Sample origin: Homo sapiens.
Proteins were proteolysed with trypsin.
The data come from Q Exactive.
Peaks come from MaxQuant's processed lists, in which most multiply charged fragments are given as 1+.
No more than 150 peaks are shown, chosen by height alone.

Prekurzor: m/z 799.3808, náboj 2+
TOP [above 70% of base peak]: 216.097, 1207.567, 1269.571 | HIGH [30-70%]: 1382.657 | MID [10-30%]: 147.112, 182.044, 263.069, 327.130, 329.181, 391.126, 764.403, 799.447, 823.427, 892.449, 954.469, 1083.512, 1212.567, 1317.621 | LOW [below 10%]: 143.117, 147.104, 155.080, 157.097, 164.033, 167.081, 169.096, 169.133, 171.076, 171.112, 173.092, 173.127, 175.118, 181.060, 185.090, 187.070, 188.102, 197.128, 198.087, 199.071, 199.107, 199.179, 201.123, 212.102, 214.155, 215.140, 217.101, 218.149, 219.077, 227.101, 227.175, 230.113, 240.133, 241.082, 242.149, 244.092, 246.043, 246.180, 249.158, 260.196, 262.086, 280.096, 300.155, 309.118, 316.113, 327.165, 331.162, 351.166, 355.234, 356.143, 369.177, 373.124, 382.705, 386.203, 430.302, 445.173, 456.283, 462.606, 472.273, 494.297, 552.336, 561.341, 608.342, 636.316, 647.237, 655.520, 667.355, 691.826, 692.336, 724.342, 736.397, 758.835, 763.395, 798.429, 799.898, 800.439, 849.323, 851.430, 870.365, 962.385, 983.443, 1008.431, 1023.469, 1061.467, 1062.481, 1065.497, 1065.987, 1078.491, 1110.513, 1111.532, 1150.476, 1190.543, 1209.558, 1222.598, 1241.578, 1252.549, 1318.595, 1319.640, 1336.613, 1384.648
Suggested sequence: SQIGEEMSQNSFIK (confidence 99%)
PTMs: none | Chemical formula: C67H108N18O25S | Precursor error: +1.0 ppm | Intensity explained: 43% | Bond coverage: 11 of 13 | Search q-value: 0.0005 | Taxon: Homo sapiens | Precursor neutral mass: 1596.747 Da | Residues whose order the peaks leave open: S1-Q2, S11-F12
Fragment ions:
m/z 143.117: internal IG-CO
m/z 147.112: y1
m/z 171.112: internal IG
m/z 187.070: internal GE
m/z 188.102: a2
m/z 198.087: b2-H2O
m/z 199.071: b2-NH3
m/z 214.155: internal QI-CO
m/z 216.097: b2
m/z 217.101: b2 13C
m/z 242.149: internal QI
m/z 260.196: y2
m/z 300.155: internal IGE
m/z 316.113: internal GEE
m/z 329.181: b3
m/z 369.177: b4-NH3
m/z 386.203: b4
m/z 494.297: y4
m/z 608.342: y5
m/z 691.826: y12(2+)
m/z 736.397: y6
m/z 823.427: y7
m/z 954.469: y8
m/z 1065.497: y9-H2O
m/z 1083.512: y9
m/z 1252.549: y11-NH3
m/z 1269.571: y11
m/z 1382.657: y12